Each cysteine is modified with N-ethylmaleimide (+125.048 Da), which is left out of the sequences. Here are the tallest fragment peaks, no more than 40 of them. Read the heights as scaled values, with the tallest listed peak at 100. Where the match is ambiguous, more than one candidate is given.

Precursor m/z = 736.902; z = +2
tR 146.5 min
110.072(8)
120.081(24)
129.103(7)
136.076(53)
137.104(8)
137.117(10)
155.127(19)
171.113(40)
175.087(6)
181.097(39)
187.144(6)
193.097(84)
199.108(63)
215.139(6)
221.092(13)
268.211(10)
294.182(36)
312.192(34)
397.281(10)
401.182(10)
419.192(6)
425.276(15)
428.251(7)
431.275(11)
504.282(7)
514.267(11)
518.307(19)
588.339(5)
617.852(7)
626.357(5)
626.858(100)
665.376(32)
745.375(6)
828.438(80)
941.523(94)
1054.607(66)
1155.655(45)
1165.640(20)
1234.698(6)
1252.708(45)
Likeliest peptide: GYPTILYFSYLK(+8.01) (high)
Modified residues: a heavy SILAC label on K12
Elemental formula: C68[13C]6H105N11[15N]2O18
Monoisotopic mass: 1471.7843 Da
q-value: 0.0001
Marked peaks:
110.072(8) = ?
120.081(24) = imm F
129.103(7) = ?
136.076(53) = imm Y
137.104(8) = ?
137.117(10) = y1-H2O
155.127(19) = y1
171.113(40) = internal PT-CO
175.087(6) = ?
181.097(39) = internal PT-H2O
187.144(6) = internal TI-CO
193.097(84) = a2
199.108(63) = internal PT
215.139(6) = internal TI
221.092(13) = b2
268.211(10) = y2
294.182(36) = internal PTI-H2O
312.192(34) = internal PTI
397.281(10) = ?
401.182(10) = b4-H2O
419.192(6) = b4
425.276(15) = internal PTIL
428.251(7) = ?
431.275(11) = y3
504.282(7) = ?
514.267(11) = b5-H2O
518.307(19) = y4
588.339(5) = internal PTILY
617.852(7) = y10-H2O^2
626.357(5) = ?
626.858(100) = y10^2
665.376(32) = y5
745.375(6) = ?
828.438(80) = y6
941.523(94) = y7
1054.607(66) = y8
1155.655(45) = y9
1165.640(20) = ?
1234.698(6) = y10-H2O
1252.708(45) = y10

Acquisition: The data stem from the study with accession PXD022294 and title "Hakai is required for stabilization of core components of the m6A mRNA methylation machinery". Derived from Drosophila melanogaster. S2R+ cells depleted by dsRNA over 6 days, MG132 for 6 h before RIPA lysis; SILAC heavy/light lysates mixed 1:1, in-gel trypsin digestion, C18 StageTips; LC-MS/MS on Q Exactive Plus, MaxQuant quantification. Recorded for this sample: strain: S2R+; material: cells; silac mix: Hakai knockdown (heavy) vs lacZ control knockdown (light), forward. The protease used was trypsin. Instrument = Q Exactive Plus; fragmentation = HCD.